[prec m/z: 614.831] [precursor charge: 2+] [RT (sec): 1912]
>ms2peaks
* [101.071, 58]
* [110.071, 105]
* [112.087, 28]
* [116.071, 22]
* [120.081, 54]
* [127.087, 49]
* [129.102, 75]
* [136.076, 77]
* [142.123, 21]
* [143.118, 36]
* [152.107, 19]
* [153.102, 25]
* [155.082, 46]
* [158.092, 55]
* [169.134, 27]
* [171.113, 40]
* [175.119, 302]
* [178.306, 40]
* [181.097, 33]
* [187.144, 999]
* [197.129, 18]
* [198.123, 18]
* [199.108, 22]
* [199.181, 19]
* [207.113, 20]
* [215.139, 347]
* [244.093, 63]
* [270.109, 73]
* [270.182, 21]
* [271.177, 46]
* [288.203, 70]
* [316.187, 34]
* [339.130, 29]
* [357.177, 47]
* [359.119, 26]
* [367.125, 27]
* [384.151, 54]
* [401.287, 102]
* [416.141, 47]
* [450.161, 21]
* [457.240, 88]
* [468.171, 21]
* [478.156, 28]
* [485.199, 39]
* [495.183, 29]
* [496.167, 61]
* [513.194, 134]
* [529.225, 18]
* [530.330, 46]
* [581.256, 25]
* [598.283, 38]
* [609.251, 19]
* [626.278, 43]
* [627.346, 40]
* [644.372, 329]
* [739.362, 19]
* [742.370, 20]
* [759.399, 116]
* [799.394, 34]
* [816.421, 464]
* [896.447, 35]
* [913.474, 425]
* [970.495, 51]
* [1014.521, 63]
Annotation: y1 = 175.119, y2 = 288.203, y3 = 401.287, y4 = 530.330, y5 = 644.372, y6 = 759.399, y7 = 816.421, y8 = 913.474, y8²⁺ = 457.240, y9 = 1014.521, b2 = 215.139, b3 = 316.187, y1-NH3 = 158.092, y2-NH3 = 271.177, y5-NH3 = 627.346, y6-NH3 = 742.370, y7-NH3 = 799.394, y8-NH3 = 896.447, b2-H2O = 197.129, a2 = 187.144, int PG-CO = 127.087, int PG = 155.082, int TP-CO = 171.113, int TP-H2O = 181.097, int TP = 199.108, int NE = 244.093, int PGD = 270.109, int NEI = 357.177, int DNE = 359.119, int PGDN = 384.151, int GDNE = 416.141, int PGDNE = 513.194, int PGDNEI = 626.278, imm. R-NH3 = 112.087
Proposed peptides: {"TLTPGDNEIIR": "99%"}
Modifications: none
Formula: C52H89N15O19
Theoretical neutral mass: 1227.6459 Da
Matched intensity: 80%
Bonds covered: 9 of 10
Protein: Uncharacterized protein (O3P69_003803, A0AAW0UIV2)
Location: 205-215
Taxon: Scylla paramamosain

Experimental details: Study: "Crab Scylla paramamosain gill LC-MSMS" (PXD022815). Species of origin: Scylla paramamosain. Digestion enzyme: trypsin. MS/MS on Orbitrap Fusion Lumos, fragmentation by HCD.